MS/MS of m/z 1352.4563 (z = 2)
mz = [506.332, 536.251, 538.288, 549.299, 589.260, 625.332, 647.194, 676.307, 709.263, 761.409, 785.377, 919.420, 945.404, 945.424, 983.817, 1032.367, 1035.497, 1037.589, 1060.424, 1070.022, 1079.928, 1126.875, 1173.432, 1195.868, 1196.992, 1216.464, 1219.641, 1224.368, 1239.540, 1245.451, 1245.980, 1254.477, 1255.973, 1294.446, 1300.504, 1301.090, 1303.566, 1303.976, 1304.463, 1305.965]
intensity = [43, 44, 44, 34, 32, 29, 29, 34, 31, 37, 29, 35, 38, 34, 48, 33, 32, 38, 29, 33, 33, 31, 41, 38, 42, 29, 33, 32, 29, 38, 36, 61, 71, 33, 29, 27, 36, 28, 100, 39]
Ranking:
  AVSGYQSHDDS(ph)S(ph)DNS(ph)EC(cam)SFPFK	45%
  AVSGYQSHDDS(ph)S(ph)DNSEC(cam)S(ph)FPFK	5%
Peak annotations (top candidate):
mz,ion
945.404,b9
589.260,b6-NH3
1060.424,b10
625.332,y5
785.377,y6

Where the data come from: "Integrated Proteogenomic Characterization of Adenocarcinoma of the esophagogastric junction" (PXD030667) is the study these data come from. Sample source (organism): Homo sapiens. The proteins underwent trypsin digestion. Run on autoflex.